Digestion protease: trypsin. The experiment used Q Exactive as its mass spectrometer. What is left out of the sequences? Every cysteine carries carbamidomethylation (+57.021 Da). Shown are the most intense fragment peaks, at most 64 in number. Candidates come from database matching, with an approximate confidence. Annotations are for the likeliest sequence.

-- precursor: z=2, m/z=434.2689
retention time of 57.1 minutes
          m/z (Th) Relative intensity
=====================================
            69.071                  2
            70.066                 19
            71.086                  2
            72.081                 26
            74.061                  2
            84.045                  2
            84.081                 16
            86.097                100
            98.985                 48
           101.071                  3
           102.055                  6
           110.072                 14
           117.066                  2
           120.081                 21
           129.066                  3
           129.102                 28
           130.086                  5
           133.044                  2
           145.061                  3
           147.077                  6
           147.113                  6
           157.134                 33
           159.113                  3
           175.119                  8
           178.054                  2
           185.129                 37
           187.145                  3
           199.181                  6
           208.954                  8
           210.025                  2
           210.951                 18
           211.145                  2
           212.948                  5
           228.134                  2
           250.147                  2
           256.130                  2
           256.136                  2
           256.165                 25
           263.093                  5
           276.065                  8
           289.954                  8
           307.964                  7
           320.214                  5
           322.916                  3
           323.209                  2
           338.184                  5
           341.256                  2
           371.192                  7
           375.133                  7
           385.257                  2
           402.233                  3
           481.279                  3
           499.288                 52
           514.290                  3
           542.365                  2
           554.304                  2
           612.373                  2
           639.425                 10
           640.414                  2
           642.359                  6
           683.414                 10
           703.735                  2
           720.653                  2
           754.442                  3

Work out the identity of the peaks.
70.07 -> imm. P; 84.08 -> imm. K-17; 86.10 -> imm. L/I; 129.10 -> y1-18; 130.09 -> y1-17; 147.11 -> y1; 157.13 -> a2; 185.13 -> b2; 211.15 -> int(LP); 250.15 -> y5^2; 256.13 -> int(PSA); 256.17 -> b3; 402.23 -> y4; 481.28 -> y5-18; 499.29 -> y5; 612.37 -> y6; 683.41 -> y7; 754.44 -> y8

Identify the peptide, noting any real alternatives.
- LAALPPSAK, 0.99